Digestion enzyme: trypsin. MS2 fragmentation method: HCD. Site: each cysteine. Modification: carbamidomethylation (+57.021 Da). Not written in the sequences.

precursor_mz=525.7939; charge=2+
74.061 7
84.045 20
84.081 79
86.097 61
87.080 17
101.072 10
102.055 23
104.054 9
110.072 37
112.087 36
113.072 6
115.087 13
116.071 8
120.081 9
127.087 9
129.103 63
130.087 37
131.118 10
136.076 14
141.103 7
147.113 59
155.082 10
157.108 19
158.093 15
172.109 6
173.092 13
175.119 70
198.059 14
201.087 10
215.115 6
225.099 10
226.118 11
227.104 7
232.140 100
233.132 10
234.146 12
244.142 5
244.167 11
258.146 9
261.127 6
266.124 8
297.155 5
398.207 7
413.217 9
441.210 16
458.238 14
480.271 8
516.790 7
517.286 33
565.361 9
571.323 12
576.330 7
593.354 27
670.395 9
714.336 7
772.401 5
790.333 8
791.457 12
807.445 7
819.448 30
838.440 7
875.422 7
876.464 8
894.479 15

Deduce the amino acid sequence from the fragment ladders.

Charge 2+ and m/z 525.7939 put the neutral mass of the precursor at 1049.573 Da.

Take water plus a proton (19.018) as the start and read the y series from the C-terminus:
y1 175.119: +156.101 = R
y2 232.140: +57.021 = G
y4 458.238: +226.098 = a mass that would fit E + P
y5 571.323: +113.085 = L/I
y6 670.395: +99.072 = V
y7 807.445: +137.050 = H
y8 894.479: +87.034 = S
The last y ion falls 156.10 short of MH+, which corresponds to R

b series, N-terminal residue first, counted from a proton (1.007):
b2 244.142: +243.135 = a mass that would fit D + K, or R + S
b4 480.271: +236.129 = a mass that would fit H + V
b5 593.354: +113.083 = L/I
b7 819.448: +226.094 = a mass that would fit E + P
b8 876.464: +57.016 = G
From the last b ion to the whole peptide (MH+ - H2O): 156.11 = R

So far the sequence reads RSHVL(226.094 Da)GR, with masses in place of the unread parts. Each L may be isoleucine.

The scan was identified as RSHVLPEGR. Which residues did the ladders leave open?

PE weighs 226.095, for the gap of 226.094.
Peptide mass: 1049.573 Da (calculated).

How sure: 0.99
Peak annotations:
84.045,immonium E-H2O
86.097,immonium L/I
102.055,immonium E
110.072,immonium H
112.087,immonium R-NH3
157.108,y1-H2O
158.093,y1-NH3
175.119,y1
215.115,y2-NH3
225.099,int. SH
227.104,int. PE
232.140,y2
244.142,b2
441.210,y4-NH3
458.238,y4
480.271,b4
516.790,prec-H2O²⁺
517.286,prec-NH3²⁺
565.361,a5
571.323,y5
576.330,b5-NH3
593.354,b5
670.395,y6
791.457,a7
807.445,y7
819.448,b7
876.464,b8
894.479,y8